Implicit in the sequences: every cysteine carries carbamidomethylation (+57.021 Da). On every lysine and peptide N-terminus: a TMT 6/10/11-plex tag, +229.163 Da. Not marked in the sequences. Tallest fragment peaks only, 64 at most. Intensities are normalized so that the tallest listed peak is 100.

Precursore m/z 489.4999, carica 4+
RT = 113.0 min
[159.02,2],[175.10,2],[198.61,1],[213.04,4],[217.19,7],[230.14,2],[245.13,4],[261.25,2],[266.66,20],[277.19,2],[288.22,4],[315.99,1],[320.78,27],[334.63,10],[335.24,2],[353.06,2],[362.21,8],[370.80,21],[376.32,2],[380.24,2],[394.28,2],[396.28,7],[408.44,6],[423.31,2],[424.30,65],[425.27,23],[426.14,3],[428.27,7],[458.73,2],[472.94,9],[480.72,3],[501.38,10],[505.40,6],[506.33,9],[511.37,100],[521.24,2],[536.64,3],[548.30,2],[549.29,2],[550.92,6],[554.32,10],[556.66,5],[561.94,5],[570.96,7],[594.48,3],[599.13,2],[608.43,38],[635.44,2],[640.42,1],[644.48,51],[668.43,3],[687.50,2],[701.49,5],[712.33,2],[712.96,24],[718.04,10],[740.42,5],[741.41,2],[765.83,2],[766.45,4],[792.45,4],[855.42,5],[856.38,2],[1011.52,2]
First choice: GHPFFEGVDWEHIR (0.99)
Mods: only the fixed ones; Error: +0.8 ppm; Explained intensity: 65%; Backbone bonds with an ion: 11 of 13; Neutral mass: 1953.970 Da
Labelled peaks:
[159.02,2] immonium W,[175.10,2] y1,[198.61,1] unknown,[213.04,4] unknown,[217.19,7] unknown,[230.14,2] unknown,[245.13,4] unknown,[261.25,2] unknown,[266.66,20] unknown,[277.19,2] unknown,[288.22,4] y2,[315.99,1] unknown,[320.78,27] unknown,[334.63,10] b4++,[335.24,2] unknown,[353.06,2] unknown,[362.21,8] unknown,[370.80,21] y5++,[376.32,2] unknown,[380.24,2] unknown,[394.28,2] unknown,[396.28,7] a2,[408.44,6] unknown,[423.31,2] unknown,[424.30,65] b2,[425.27,23] unknown,[426.14,3] unknown,[428.27,7] y6++,[458.73,2] unknown,[472.94,9] b6++,[480.72,3] unknown,[501.38,10] b7++,[505.40,6] unknown,[506.33,9] y8++,[511.37,100] y12+++,[521.24,2] unknown,[536.64,3] unknown,[548.30,2] unknown,[549.29,2] unknown,[550.92,6] unknown,[554.32,10] y4,[556.66,5] unknown,[561.94,5] unknown,[570.96,7] y9++,[594.48,3] unknown,[599.13,2] unknown,[608.43,38] b9++,[635.44,2] unknown,[640.42,1] unknown,[644.48,51] y10++,[668.43,3] b4,[687.50,2] unknown,[701.49,5] b10++,[712.33,2] unknown,[712.96,24] unknown,[718.04,10] y11++,[740.42,5] y5,[741.41,2] y5 isotope,[765.83,2] unknown,[766.45,4] unknown,[792.45,4] unknown,[855.42,5] y6,[856.38,2] y6 isotope,[1011.52,2] y8

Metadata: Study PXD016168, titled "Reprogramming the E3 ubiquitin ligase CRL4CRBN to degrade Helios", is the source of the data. Taxon: Homo sapiens. Sample details: run type: fraction series; strain: Jurkat; material: cells; health: T-cell acute lymphoblastic leukemia cell line; time: 4 hours; tmt channels: vehicle (DMSO) x3, ALV1 1 µM, ALV2 1 µM; fraction: 24. Digestion: trypsin. Mass spectrometer: Orbitrap Fusion Lumos. Fragmentation method: CID. Expect fragment mass errors of up to 0.5 m/z.